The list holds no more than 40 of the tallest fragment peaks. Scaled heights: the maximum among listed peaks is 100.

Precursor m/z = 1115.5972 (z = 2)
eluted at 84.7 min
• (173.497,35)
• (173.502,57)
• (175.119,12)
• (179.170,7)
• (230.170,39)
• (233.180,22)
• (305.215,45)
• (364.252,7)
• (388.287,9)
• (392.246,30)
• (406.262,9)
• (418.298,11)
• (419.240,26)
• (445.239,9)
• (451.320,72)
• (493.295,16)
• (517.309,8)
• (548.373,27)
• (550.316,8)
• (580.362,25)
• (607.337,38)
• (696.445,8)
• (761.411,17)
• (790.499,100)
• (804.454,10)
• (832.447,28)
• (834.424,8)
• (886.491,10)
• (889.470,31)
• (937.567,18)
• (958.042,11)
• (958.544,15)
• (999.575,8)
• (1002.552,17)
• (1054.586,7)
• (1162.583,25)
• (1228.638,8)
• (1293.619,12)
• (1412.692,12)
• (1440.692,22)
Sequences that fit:
#1 (+304.21)-STGGPGAGLC(+57.02)MFPLEK(+304.21)	confident
Molecular formula: C86[13C]14H162N20[15N]4O28S2
Calculated mass: 2229.1783 Da
Precursor error: +0.7 ppm
Share of listed intensity explained: 61%
Cleavages seen: 13 of 15
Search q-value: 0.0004
Source protein: Plexin-B2 (Plxnb2, A6K7K6)
Measured neutral mass: 2229.180 Da
Order not shown by the fragments: P5-G6, P13-L14
Peak annotations: 305.215 is cleaved tag; 364.252 is a1; 392.246 is b1; 451.320 is y1; 493.295 is b2; 550.316 is b3; 580.362 is y2; 607.337 is b4; 761.411 is b6; 790.499 is y4; 804.454 is a7; 832.447 is b7; 889.470 is b8; 937.567 is y5; 1002.552 is b9; 1162.583 is b10; 1228.638 is y7; 1293.619 is b11; 1412.692 is a12; 1440.692 is b12

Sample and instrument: Taxonomy: Rattus norvegicus. Experimental condition: material: whole brain. Proteins were cut into peptides with trypsin. Note that the data were acquired on Orbitrap Fusion with HCD fragmentation.